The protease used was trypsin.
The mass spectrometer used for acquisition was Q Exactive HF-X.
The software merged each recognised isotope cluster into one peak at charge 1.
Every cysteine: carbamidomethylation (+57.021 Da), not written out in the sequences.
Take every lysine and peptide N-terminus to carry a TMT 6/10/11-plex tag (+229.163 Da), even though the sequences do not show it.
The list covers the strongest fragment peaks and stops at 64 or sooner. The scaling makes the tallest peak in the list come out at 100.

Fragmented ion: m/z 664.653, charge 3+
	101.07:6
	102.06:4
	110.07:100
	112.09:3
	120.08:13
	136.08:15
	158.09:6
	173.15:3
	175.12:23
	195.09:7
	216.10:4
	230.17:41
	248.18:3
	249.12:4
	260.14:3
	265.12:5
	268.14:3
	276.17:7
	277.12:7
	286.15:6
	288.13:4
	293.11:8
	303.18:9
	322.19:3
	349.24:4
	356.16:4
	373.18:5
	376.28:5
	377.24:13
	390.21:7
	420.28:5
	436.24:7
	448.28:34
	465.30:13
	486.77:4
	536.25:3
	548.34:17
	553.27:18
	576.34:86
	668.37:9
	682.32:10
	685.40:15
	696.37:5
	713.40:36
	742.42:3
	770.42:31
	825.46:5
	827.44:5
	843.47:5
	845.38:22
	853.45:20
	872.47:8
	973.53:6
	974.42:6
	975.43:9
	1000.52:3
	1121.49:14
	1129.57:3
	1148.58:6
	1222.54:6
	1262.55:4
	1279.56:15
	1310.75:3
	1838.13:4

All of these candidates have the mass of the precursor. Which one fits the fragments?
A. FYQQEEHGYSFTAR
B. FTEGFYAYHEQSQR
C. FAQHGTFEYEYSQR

Option: C; peptide: FAQHGTFEYEYSQR. In terms of matched b and y ions, the counts are 3 for A, 5 for B and 16 for C.

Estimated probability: 99%
Assigned peaks: y1 = 175.12, y2 = 303.18, y3 = 390.21, y4 = 553.27, y5 = 682.32, y6 = 845.38, y7 = 974.42, y8 = 1121.49, y9 = 1222.54, y10 = 1279.56, b1 = 377.24, b2 = 448.28, b3 = 576.34, b4 = 713.40, b5 = 770.42, b6 2+ = 436.24, y1-NH3 = 158.09, y2-NH3 = 286.15, y3-NH3 = 373.18, y4-NH3 = 536.25, b4-NH3 = 696.37, b6-H2O = 853.45, b7-H2O = 1000.52, b8-H2O = 1129.57, a1 = 349.24, a2 = 420.28, a3 = 548.34, a4 = 685.40, a5 = 742.42, HG internal = 195.09, SQ internal = 216.10, TF internal = 249.12, EY-CO internal = 265.12, FE internal = 277.12, EY internal = 293.11, imm(Q) = 101.07, imm(E) = 102.06, imm(H) = 110.07, imm(R-NH3) = 112.09, imm(F) = 120.08, imm(Y) = 136.08, intact tag = 230.17